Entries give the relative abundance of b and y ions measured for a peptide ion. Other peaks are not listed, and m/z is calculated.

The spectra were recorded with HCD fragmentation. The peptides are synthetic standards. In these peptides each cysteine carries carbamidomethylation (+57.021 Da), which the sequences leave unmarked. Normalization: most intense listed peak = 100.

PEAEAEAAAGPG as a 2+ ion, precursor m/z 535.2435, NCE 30
173.092 100 [y2]
227.103 7 [b2]
230.114 36 [y3]
298.140 11 [b3]
301.151 5 [y4]
372.188 3 [y5]
427.182 11 [b4]
498.219 10 [b5]
627.262 8 [b6]
698.299 12 [b7]
769.336 12 [b8]
840.373 4 [b9]

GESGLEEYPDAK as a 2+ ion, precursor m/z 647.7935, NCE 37
147.113 8 [y1]
187.071 37 [b2]
218.150 50 [y2]
274.103 6 [b3]
331.125 3 [b4]
333.177 11 [y3]
426.193 3 [y7^2]
430.230 100 [y4]
444.209 2 [b5]
593.293 27 [y5]
722.336 12 [y6]
851.378 20 [y7]
964.462 3 [y8]
1021.484 5 [y9]
1108.516 4 [y10]

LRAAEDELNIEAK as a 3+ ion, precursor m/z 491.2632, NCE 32
147.113 18 [y1]
206.637 1 [b4^2]
218.150 54 [y2]
270.192 10 [b2]
271.158 5 [b5^2]
287.663 1 [y5^2]
328.672 10 [b6^2]
341.230 8 [b3]
344.205 3 [y6^2]
347.193 35 [y3]
393.193 4 [b7^2]
408.727 4 [y7^2]
412.267 33 [b4]
460.277 36 [y4]
541.309 42 [b5]
574.320 91 [y5]
656.336 88 [b6]
687.404 32 [y6]
785.379 100 [b7]
816.446 4 [y7]
898.463 8 [b8]
931.473 3 [y8]
1012.506 6 [b9]

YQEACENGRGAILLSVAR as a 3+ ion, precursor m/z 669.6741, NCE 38
175.119 48 [y1]
246.156 7 [y2]
292.129 34 [b2]
345.224 6 [y3]
421.172 6 [b3]
432.257 24 [y4]
545.341 24 [y5]
556.849 8 [y11^2]
613.870 28 [y12^2]
658.425 20 [y6]
678.391 15 [y13^2]
758.407 29 [y14^2]
771.509 7 [y7]
793.925 59 [y15^2]
842.546 5 [y8]
858.446 100 [y16^2]
899.567 21 [y9]
922.476 14 [y17^2]